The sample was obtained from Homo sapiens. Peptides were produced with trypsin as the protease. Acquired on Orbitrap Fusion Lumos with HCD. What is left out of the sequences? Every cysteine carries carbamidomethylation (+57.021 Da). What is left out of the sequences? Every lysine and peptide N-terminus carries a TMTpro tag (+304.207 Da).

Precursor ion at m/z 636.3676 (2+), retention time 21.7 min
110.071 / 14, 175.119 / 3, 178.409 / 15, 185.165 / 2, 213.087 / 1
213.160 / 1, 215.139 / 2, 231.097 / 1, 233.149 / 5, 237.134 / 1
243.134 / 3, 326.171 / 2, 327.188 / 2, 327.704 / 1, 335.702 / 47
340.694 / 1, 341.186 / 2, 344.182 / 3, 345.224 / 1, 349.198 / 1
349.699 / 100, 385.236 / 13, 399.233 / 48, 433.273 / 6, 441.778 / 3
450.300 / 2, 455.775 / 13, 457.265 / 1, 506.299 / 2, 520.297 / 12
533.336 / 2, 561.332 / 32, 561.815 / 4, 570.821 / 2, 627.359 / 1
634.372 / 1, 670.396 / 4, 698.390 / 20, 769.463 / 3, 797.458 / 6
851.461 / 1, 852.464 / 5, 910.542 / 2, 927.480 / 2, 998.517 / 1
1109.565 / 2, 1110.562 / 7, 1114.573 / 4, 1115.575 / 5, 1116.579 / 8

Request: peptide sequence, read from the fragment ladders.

Precursor neutral mass is 1270.721 Da (m/z 636.3676, charge state 2+).

The b ladder begins at 1.007 (a proton) and is read from the N-terminus:
b1 433.273: +432.266 = Q with the terminal +304.21
b2 561.332: +128.059 = Q
b3 698.390: +137.058 = H
b4 797.458: +99.068 = V
b5 910.542: +113.084 = L/I
From the last b ion to the whole peptide (MH+ - H2O): 343.18 = an unassigned stretch

From these steps alone: QQHVL[343.18]. Read L as L or I.

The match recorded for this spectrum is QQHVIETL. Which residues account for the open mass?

343.18: ETL, 343.174 by calculation
The peptide's calculated mass is 1270.721 Da.

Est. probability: 0.99
Ions assigned: 399.233 [b4 2+] | 561.332 [b2] | 698.390 [b3] | 110.071 [imm H] | 455.775 [b5 2+] | 520.297 [b6 2+] | 797.458 [b4] | 433.273 [b1] | 233.149 [y2] | 561.815 [b7-H2O 2+] | 670.396 [a3] | 243.134 [internal IE] | 769.463 [a4] | 344.182 [y3-H2O] | 910.542 [b5] | 215.139 [y2-H2O] | 570.821 [b7 2+] | 185.165 [internal VI-CO] | 533.336 [a2] | 213.160 [internal VI] | 237.134 [internal HV] | 231.097 [internal ET] | 457.265 [y4-H2O] | 627.359 [precursor-H2O 2+] | 213.087 [internal ET-H2O]